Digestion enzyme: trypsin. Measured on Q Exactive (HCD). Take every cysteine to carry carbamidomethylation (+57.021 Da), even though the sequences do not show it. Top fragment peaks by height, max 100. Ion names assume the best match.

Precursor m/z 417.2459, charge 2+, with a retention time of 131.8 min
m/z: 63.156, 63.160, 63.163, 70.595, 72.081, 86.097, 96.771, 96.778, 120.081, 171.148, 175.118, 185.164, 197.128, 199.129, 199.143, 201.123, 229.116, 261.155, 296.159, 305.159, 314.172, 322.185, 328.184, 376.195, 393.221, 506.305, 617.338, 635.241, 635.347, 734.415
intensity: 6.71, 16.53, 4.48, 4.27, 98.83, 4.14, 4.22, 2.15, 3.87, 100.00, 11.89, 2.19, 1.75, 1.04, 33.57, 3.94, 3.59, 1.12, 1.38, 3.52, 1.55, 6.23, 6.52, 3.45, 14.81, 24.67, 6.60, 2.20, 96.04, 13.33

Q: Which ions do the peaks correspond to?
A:
a2 171.148
immonium V 72.081
y5 635.347
b2 199.143
y4 506.305
y3 393.221
y6 734.415
y1 175.118
y5-H2O 617.338
b3 328.184
y2 322.185
immonium L/I 86.097
internal-VE-CO 201.123
immonium F 120.081
internal-VE 229.116
y2-NH3 305.159
y3-NH3 376.195
internal-ELA 314.172
internal-ELA-H2O 296.159

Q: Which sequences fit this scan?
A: {"VVELAFR": 0.99}

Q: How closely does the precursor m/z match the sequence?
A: Calc. m/z 417.2476, error -4.1 ppm.

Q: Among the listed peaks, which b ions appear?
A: b2 and b3.

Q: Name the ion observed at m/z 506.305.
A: The m/z 506.305 peak is y4, meaning the last 4 residues (LAFR), charge 1+.